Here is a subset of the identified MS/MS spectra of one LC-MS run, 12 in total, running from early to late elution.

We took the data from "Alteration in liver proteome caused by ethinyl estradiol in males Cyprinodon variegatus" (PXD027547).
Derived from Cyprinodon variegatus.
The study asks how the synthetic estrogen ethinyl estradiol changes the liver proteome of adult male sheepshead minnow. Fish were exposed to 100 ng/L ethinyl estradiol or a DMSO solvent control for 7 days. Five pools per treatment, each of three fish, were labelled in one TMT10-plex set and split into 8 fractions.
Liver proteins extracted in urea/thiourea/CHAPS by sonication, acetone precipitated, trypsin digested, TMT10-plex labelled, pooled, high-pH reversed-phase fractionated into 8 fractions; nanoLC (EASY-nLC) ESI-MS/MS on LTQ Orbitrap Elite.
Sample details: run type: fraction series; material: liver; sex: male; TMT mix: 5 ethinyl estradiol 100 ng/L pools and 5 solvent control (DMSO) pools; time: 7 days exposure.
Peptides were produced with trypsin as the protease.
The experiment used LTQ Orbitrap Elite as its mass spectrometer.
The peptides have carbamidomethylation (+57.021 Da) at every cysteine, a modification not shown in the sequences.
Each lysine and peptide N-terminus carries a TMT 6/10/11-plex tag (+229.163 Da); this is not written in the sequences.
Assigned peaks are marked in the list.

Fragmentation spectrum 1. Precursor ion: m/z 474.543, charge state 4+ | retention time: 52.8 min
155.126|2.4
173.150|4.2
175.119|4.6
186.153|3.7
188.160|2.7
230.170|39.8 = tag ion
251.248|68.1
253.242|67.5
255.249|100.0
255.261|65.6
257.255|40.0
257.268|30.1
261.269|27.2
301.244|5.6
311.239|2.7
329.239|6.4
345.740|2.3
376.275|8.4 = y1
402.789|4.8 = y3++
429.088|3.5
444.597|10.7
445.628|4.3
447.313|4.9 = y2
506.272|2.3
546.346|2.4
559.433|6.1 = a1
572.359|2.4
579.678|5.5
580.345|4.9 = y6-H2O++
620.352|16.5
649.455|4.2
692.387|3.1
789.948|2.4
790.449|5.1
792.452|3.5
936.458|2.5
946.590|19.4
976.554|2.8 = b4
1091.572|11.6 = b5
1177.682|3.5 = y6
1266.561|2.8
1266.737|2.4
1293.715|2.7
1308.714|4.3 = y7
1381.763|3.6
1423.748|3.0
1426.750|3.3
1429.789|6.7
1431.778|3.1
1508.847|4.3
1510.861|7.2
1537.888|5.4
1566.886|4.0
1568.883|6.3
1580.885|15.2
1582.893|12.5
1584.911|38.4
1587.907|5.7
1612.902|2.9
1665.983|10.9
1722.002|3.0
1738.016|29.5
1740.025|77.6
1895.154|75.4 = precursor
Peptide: KMEEDKAK
How sure: 0.90
Other candidates: nothing close
Mods: only the fixed ones; Source protein: Heat shock protein 90, alpha (cytosolic), class B member 1 (A0A3Q2DPU2)

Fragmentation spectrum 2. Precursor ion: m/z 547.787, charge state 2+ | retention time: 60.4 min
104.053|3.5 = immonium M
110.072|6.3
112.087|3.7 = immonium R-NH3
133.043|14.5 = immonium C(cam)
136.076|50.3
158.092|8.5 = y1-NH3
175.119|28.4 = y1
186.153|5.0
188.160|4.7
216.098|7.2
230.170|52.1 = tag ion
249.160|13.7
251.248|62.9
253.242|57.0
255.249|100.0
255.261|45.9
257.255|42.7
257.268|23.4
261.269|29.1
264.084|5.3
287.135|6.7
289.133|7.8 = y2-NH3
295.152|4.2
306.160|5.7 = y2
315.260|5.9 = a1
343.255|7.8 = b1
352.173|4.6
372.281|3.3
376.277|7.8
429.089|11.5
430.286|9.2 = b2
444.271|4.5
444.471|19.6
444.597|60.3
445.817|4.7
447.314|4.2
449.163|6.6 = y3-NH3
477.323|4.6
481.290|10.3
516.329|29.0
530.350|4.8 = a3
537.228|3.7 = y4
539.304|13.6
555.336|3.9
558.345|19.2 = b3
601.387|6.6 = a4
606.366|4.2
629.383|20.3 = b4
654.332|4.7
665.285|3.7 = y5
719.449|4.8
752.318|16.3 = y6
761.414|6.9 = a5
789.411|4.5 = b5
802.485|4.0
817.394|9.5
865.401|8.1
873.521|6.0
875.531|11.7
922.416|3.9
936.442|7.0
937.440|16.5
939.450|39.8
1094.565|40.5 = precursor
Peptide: LSQACMR
How sure: 0.90
Other candidates: nothing close
Mods: only the fixed ones; Source protein: 3-hydroxyisobutyryl-CoA hydrolase (A0A3Q2EJ06)

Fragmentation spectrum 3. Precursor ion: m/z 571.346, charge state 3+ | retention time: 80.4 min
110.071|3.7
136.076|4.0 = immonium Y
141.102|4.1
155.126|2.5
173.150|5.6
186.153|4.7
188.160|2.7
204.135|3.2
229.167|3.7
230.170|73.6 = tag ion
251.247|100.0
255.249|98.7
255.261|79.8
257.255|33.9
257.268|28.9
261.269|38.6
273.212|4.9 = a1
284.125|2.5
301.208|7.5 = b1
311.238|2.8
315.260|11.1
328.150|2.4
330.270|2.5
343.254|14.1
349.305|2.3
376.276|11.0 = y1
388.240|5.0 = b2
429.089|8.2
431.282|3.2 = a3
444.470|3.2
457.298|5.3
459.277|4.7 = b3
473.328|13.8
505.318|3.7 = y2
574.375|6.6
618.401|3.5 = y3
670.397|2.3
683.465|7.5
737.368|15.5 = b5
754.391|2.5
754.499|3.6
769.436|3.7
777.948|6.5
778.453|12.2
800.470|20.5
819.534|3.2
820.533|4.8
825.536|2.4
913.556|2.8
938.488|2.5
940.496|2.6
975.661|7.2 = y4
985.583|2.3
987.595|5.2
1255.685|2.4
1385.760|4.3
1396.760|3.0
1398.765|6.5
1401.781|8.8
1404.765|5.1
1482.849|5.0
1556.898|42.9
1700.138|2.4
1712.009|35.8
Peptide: ASAYDKLEK
How sure: 0.90
Other candidates: nothing close
Mods: only the fixed ones; Source protein: Myosin, heavy chain 11a, smooth muscle (A0A3Q2CT38)

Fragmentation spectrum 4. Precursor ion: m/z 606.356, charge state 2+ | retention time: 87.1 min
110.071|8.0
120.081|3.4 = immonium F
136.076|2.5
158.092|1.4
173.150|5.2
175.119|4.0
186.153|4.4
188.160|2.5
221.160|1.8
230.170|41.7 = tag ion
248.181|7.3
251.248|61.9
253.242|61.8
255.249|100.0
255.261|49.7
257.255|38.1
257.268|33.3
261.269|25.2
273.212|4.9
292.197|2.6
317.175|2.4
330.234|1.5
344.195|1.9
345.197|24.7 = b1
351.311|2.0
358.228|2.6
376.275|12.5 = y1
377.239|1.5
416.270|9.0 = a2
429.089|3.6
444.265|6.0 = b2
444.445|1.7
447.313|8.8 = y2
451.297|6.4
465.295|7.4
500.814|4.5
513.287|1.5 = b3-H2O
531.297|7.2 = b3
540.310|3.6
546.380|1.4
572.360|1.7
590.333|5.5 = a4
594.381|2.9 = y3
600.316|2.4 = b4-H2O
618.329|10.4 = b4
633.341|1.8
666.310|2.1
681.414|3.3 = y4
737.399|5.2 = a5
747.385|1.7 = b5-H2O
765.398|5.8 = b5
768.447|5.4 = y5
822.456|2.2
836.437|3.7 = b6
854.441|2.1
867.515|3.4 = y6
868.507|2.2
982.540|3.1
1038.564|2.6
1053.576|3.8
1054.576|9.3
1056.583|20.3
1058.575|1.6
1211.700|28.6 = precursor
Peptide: DVSSFAK
How sure: 0.99
Other candidates: nothing close
Mods: only the fixed ones; Source protein: Leukocyte receptor cluster member 4 (A0A3Q2CM73)

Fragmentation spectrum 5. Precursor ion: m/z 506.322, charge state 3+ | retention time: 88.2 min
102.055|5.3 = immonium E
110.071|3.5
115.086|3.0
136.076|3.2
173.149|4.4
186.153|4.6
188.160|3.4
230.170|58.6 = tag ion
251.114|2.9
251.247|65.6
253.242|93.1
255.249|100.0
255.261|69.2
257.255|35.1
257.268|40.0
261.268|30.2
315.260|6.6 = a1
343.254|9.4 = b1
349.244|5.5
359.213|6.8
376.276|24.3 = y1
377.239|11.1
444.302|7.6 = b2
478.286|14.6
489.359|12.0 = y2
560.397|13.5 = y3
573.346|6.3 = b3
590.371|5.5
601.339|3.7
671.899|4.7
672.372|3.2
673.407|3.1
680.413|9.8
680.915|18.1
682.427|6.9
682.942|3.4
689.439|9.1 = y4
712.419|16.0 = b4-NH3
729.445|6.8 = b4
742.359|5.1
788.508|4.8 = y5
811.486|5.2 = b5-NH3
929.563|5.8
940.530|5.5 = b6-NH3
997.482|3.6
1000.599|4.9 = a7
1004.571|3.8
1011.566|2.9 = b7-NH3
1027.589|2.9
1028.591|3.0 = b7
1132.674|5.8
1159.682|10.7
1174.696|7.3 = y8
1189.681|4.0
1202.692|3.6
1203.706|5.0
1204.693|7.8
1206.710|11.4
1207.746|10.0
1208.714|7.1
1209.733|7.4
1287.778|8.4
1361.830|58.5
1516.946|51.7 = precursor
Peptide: LTERVEALK
How sure: 0.90
Other candidates: nothing close
Mods: only the fixed ones; Source protein: Apolipoprotein A-Ib (A0A3Q2D4Y7)

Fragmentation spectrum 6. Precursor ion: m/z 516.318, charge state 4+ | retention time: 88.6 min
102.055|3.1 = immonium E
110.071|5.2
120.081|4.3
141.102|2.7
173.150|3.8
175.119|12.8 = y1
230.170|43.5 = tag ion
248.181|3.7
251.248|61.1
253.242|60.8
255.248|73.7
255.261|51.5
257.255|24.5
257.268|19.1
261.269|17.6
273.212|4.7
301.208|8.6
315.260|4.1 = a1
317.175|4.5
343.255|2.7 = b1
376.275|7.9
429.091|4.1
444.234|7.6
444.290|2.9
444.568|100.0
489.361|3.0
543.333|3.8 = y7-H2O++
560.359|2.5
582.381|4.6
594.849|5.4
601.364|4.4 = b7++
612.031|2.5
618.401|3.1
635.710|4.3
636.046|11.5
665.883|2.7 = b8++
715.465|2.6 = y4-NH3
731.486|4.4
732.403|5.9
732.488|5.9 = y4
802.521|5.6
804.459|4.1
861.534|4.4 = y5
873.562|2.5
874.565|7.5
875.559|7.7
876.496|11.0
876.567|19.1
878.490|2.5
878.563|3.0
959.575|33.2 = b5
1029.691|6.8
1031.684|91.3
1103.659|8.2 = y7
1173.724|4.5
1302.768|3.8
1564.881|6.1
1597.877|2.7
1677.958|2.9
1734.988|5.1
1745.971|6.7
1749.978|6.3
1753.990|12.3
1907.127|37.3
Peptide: ISGKDIEESIKR
How sure: 0.90
Other candidates: nothing close
Mods: only the fixed ones

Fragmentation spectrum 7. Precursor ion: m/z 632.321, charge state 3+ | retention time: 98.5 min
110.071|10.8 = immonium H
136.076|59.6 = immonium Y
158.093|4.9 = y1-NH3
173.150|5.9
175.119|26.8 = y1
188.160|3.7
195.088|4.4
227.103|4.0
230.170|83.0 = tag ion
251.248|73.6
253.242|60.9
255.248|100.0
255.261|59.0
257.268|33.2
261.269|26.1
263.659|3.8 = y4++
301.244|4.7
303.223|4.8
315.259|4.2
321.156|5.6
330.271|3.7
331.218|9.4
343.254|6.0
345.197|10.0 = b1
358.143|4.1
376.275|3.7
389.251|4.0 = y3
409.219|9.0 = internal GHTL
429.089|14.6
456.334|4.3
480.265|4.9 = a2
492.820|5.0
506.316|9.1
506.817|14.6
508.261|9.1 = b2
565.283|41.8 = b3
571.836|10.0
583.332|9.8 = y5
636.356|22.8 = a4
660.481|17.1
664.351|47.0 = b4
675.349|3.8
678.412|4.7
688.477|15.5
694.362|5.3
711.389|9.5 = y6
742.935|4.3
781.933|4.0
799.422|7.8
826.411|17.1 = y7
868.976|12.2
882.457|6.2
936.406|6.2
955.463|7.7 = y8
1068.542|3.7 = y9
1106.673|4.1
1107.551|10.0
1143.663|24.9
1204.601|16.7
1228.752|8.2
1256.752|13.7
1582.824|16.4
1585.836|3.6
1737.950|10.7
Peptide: DYGVYLEDQGHTLR
How sure: 0.99
Other candidates: nothing close
Mods: only the fixed ones; Source protein: thioredoxin-dependent peroxiredoxin (A0A3Q2D9G5)

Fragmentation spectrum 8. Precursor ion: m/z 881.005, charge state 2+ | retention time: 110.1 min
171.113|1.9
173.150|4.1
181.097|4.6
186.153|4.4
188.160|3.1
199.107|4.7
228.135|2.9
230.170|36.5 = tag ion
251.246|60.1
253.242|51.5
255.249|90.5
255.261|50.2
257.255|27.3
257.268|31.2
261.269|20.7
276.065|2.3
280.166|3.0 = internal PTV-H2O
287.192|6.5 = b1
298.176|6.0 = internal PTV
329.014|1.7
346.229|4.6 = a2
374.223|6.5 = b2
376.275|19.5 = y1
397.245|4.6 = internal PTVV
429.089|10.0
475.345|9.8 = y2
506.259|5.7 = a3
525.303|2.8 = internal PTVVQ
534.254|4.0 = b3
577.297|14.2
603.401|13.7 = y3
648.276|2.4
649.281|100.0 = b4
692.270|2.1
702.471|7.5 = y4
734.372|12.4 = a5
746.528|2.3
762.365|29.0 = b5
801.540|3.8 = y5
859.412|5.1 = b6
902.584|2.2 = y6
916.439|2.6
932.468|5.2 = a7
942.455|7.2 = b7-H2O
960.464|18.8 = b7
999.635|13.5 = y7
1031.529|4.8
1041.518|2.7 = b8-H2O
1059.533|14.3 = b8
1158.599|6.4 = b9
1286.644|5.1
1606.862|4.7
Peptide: GSCDLPTVVQVK
How sure: 0.99
Other candidates: nothing close
Mods: only the fixed ones; Source protein: Microsomal triglyceride transfer protein (A0A3Q2CVG4)

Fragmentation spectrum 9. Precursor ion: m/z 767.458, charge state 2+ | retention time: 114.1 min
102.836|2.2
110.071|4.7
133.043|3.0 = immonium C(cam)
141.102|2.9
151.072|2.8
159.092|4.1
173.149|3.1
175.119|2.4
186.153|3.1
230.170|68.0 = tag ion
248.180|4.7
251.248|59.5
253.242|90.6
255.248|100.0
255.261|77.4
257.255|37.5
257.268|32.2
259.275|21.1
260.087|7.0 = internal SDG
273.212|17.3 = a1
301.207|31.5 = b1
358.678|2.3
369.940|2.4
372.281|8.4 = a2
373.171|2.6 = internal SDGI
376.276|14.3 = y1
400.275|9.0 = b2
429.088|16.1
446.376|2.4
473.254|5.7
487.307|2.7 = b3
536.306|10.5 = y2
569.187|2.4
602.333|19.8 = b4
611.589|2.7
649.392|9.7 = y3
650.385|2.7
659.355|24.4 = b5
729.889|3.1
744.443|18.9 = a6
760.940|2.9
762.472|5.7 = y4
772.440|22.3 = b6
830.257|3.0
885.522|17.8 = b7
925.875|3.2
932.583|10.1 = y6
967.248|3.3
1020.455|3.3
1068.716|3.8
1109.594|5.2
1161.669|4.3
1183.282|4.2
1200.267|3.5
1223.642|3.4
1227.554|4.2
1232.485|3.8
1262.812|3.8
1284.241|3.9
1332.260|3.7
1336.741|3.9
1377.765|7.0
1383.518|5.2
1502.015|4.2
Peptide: AVSDGIILCK
How sure: 0.99
Other candidates: nothing close
Mods: only the fixed ones; Source protein: Plastin-3 (A0A3Q2DEP1)

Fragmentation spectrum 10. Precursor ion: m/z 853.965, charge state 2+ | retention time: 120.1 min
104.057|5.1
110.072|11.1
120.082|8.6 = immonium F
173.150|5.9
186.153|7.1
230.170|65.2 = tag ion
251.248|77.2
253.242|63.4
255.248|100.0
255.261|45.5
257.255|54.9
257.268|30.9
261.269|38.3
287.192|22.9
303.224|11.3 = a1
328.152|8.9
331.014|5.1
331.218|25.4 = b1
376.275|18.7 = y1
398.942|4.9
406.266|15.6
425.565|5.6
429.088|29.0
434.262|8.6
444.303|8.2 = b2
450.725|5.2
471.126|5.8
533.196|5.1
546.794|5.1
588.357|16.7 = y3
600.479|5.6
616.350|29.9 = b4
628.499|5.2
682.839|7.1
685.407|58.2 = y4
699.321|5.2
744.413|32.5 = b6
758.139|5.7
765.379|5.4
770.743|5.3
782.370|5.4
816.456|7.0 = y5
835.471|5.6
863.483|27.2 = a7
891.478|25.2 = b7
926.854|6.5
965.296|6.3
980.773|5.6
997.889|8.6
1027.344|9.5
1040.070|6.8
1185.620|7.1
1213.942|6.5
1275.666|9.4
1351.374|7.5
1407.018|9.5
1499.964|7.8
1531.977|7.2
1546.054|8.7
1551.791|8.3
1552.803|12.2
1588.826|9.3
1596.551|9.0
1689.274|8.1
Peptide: TLGDAGFMPPDK
How sure: 0.99
Other candidates: nothing close
Mods: only the fixed ones; Source protein: Serine/threonine-protein phosphatase PGAM5, mitochondrial (A0A3Q2DXG7)

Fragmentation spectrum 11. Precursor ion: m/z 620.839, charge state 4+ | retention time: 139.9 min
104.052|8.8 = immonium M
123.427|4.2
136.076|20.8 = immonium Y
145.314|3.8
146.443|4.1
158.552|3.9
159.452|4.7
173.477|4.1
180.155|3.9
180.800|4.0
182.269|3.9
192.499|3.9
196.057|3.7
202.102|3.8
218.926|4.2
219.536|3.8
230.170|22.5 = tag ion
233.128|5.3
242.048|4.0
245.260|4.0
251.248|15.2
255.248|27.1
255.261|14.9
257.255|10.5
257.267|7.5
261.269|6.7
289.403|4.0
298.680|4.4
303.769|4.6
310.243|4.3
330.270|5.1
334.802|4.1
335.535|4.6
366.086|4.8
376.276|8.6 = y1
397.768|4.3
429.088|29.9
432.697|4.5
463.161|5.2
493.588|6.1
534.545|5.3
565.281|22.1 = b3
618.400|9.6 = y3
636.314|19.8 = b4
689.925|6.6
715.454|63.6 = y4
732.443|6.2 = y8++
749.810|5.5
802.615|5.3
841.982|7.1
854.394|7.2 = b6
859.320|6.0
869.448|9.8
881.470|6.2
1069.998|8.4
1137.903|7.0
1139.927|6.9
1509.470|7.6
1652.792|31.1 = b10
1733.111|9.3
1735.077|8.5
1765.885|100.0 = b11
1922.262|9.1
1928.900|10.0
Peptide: GYDAMSYYDKIPELK
How sure: 0.99
Other candidates: nothing close
Mods: only the fixed ones; Source protein: Alpha-1,4 glucan phosphorylase (A0A3Q2CIL7)

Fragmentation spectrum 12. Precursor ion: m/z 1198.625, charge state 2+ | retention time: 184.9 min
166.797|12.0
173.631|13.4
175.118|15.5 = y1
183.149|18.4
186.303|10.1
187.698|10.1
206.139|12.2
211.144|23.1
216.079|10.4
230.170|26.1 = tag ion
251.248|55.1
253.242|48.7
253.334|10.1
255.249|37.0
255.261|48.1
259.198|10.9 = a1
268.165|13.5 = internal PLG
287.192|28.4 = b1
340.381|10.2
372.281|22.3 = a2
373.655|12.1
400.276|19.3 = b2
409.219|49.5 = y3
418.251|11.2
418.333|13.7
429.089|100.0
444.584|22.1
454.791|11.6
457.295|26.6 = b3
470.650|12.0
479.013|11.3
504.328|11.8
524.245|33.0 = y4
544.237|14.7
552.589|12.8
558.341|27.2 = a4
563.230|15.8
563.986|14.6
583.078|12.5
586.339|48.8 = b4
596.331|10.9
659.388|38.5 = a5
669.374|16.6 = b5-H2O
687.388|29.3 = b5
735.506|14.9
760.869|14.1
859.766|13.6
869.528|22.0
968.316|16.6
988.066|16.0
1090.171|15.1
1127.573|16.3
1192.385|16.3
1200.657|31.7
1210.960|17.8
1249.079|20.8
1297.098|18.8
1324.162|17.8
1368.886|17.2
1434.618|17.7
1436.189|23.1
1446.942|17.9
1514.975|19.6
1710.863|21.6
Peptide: GIGETPIMPLGVSYLDDFSR
How sure: 0.90
Other candidates: nothing close
Mods: only the fixed ones; Source protein: Solute carrier organic anion transporter family member (A0A3Q2DKZ7)